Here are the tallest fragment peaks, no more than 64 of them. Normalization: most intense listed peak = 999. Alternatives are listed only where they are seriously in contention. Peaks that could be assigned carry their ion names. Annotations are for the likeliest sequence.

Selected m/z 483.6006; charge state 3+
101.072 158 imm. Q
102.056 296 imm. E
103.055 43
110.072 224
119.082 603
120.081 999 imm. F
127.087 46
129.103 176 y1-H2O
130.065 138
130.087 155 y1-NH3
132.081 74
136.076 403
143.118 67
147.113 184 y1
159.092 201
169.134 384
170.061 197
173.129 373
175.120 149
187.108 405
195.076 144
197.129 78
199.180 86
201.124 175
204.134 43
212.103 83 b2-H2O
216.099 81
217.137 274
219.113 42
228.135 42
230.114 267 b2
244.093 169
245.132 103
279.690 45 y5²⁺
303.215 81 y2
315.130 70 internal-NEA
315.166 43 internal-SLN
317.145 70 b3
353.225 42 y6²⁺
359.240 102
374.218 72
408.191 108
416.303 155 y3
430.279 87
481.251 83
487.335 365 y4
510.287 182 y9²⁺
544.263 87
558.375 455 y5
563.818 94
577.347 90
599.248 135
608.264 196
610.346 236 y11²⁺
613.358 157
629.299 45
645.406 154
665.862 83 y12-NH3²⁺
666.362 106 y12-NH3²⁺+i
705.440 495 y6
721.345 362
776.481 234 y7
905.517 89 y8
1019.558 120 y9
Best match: TQSLNEAFAALRK (prob. 99%)
Molecular formula: C63H105N19O20
Theoretical neutral mass: 1447.7783 Da
Share of listed intensity explained: 45%
Stretches of unproven order: T1-Q2

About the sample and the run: Sample origin: Homo sapiens. Sample conditions: material: cells; extract: HLA class I bound peptides (immunoprecipitation); fraction: SCX fraction 3. Precursor fragmentation: HCD.